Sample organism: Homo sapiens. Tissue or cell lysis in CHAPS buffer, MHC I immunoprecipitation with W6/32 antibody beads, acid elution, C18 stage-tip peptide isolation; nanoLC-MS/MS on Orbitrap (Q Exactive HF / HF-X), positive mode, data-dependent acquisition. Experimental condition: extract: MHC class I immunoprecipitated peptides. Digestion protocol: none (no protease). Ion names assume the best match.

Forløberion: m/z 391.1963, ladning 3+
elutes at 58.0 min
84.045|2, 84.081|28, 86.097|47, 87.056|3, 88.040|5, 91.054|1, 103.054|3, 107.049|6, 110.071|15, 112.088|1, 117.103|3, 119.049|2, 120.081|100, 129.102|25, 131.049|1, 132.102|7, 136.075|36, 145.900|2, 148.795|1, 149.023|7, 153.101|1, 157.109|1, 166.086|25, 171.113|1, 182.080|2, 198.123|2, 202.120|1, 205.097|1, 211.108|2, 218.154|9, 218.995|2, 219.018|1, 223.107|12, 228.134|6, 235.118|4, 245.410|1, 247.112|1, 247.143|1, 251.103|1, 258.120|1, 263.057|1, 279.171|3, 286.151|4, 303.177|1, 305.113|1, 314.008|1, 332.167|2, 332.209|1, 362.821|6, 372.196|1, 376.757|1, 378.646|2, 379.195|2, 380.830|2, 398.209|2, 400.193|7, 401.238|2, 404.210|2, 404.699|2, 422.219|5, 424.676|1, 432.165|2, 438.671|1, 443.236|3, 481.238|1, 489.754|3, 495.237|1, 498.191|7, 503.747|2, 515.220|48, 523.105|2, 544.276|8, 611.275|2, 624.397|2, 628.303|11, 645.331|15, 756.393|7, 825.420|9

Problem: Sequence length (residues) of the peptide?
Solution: Residues: 9.

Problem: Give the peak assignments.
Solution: 166.086: y1, 544.276: y4, 286.151: b2, 400.193: b3, 515.220: b4, 628.303: b5, 756.393: b6, 422.219: b7^2+, 503.747: b8^2+, 498.191: b4-NH3, 611.275: b5-NH3, 825.420: b7-H2O, 495.237: b8-NH3^2+, 372.196: a3, 223.107: internal SY-CO, 251.103: internal SY, 379.195: internal KSY, 84.045: Imm-E-H2O, 84.081: Imm-K-NH3, 86.097: Imm-L/I, 87.056: Imm-N, 88.040: Imm-D, 112.088: Imm-R-NH3, 120.081: Imm-F, 136.075: Imm-Y

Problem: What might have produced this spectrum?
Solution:
- RENDIKSYF 0.99

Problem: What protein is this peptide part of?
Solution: Flap endonuclease 1 (FEN1, P39748), residues 19 to 27.

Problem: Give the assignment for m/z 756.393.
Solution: m/z 756.393 is labelled b6, which refers to the first 6 residues (RENDIK), charge 1+.

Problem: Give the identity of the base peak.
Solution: The peak at m/z 120.081 comes from Imm-F, that is, the immonium ion of phenylalanine.